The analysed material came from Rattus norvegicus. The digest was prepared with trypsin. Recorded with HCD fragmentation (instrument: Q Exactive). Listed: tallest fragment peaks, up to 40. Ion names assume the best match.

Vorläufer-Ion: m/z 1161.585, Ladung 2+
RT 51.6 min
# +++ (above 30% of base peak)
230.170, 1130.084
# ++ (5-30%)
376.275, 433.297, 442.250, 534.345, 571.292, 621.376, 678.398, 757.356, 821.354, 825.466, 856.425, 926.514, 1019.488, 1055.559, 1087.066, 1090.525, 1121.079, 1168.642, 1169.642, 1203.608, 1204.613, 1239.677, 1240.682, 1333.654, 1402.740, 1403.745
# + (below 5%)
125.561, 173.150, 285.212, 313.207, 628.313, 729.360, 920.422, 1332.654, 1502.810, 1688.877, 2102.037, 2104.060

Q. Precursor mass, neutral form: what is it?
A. 2321.155 Da; that is (m/z − 1.00728) times 2.

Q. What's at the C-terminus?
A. K, lysine.

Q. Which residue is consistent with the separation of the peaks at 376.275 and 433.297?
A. Between the peaks lies a gap of 57.022, matching glycine (G), for which the residue mass is 57.021.

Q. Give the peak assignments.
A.
- tag ion, 230.170
- b(5)-CH4SO, 757.356
- y(2), 433.297
- b(6)-CH4SO, 856.425
- y(5), 678.398
- y(7), 926.514
- b(8)-CH4SO, 1090.525
- y(8), 1055.559
- b(7)-CH4SO, 1019.488
- y(11) 13C, 1403.745
- b(3)-CH4SO, 571.292
- y(6), 825.466
- y(1), 376.275
- y(3), 534.345
- b(2)-CH4SO, 442.250
- y(10) 13C, 1240.682
- b(9)-CH4SO 13C, 1204.613
- y(11), 1402.740
- y(4), 621.376
- y(9) 13C, 1169.642
- y(9), 1168.642
- b(10)-CH4SO 13C, 1333.654
- b(5), 821.354
- y(10), 1239.677
- b(9)-CH4SO, 1203.608
- b(6), 920.422
- b(4)-CH4SO, 628.313
- b(10)-CH4SO, 1332.654

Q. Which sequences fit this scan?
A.
* [TMT6plex]-M[Oxidation]EEGEVYAIETFGSTGK[TMT6plex] | very strong

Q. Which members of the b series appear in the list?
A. b5 and b6.